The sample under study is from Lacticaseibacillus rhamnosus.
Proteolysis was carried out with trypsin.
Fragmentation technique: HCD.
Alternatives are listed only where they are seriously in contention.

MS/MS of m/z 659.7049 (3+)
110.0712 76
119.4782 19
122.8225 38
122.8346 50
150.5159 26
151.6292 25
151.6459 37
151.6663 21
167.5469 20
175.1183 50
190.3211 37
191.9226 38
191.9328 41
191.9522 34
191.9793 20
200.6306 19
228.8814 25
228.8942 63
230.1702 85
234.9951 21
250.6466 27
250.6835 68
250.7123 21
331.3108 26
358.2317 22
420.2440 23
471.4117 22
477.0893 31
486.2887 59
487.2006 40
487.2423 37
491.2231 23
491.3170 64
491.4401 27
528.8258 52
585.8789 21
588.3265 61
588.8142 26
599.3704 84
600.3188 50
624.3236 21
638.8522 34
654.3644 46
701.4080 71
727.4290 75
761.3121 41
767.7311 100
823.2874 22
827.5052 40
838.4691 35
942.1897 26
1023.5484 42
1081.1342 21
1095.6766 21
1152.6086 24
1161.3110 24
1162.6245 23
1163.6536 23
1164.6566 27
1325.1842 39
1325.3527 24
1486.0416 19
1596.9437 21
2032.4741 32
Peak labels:
175.1183  y1 +R
588.3265  y4 +WQV
701.4080  y5 +L
838.4691  y6 +H
1023.5484  y8 +NA
358.2317  b1 +(tmt)-Q
486.2887  b3 +GA
599.3704  b4 +L
727.4290  b5 +Q
638.8522  b10^2+
110.0712  Imm-H
230.1702  intact tag
ID: (tmt)-QGALQVQNAHLWQVR
Confidence: firm, 99%
Calculated mass: 1976.0907 Da | Matched intensity: 29% | Cleavages seen: 9 of 14 | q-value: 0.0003 | Species: Lacticaseibacillus rhamnosus | Precursor neutral mass: 1976.093 Da | Order not fixed by the main ion series: G2-A3, V6-Q7, N8-A9, W12-V14